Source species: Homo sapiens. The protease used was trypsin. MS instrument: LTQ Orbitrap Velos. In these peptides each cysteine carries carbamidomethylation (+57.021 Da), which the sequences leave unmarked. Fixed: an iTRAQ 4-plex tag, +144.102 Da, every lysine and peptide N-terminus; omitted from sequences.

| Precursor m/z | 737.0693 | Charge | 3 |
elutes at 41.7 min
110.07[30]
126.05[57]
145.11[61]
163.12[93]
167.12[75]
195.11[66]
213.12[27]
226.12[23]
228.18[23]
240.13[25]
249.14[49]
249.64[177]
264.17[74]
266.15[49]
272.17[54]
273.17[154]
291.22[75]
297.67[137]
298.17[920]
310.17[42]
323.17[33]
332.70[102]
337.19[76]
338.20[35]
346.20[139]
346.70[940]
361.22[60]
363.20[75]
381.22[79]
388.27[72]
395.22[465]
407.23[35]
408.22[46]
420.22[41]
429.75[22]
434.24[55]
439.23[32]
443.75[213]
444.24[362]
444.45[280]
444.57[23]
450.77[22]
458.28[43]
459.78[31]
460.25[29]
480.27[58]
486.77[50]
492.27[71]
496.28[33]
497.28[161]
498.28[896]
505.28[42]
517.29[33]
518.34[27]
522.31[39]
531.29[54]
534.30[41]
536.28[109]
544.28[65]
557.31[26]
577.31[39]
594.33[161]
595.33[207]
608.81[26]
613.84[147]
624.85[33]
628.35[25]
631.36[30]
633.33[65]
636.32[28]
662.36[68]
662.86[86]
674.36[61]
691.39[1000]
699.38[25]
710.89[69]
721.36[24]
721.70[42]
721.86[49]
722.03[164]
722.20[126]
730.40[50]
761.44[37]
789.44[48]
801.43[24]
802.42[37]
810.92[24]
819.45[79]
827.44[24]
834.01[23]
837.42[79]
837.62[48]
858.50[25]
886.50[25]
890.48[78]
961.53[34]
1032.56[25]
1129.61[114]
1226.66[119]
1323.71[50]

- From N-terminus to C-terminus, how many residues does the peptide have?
  It has 21 residues.

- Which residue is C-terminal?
  Arginine (R)

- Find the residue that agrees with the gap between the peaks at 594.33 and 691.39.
  Difference 97.06, in line with proline (P) (residue mass 97.05).

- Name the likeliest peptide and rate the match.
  {"QPQPPPPPPPAAAQPPPGAPR": "99%"}

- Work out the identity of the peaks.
  226.12 internal-PGA | 240.13 internal-PAA | 249.14 y5^2+ | 266.15 internal-PPA | 272.17 y2 | 273.17 b1 | 297.67 y6^2+ | 323.17 internal-PQP | 337.19 internal-PPAA | 346.20 y7^2+ | 363.20 internal-PPPA | 408.22 internal-PPAAA | 420.22 internal-PQPP | 434.24 internal-PPPAA | 439.23 internal-PAAAQ | 480.27 b3-H2O | 497.28 y5 | 498.28 b3 | 505.28 internal-PPPAAA | 531.29 internal-PPPPAA | 536.28 internal-PPAAAQ | 557.31 internal-PPPPPA | 594.33 y6 | 595.33 b4 | 613.84 y13^2+ | 662.36 y14^2+ | 662.86 y14^2+ isotope | 691.39 y7 | 710.89 y15^2+ | 761.44 a6 | 789.44 b6 | 802.42 y8-NH3 | 819.45 y8 | 890.48 y9 | 961.53 y10 | 1032.56 y11 | 1129.61 y12 | 1226.66 y13 | 1323.71 y14

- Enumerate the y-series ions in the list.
  y2, y5, y6, y7, y8, y9, y10, y11, y12, y13, y14 and y15.

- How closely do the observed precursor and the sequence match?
  m/z calculated: 737.0715. Resulting error: -2.9 ppm.

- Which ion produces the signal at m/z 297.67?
  m/z 297.67 = y6^2+; the last 6 residues (PPGAPR), charge 2+.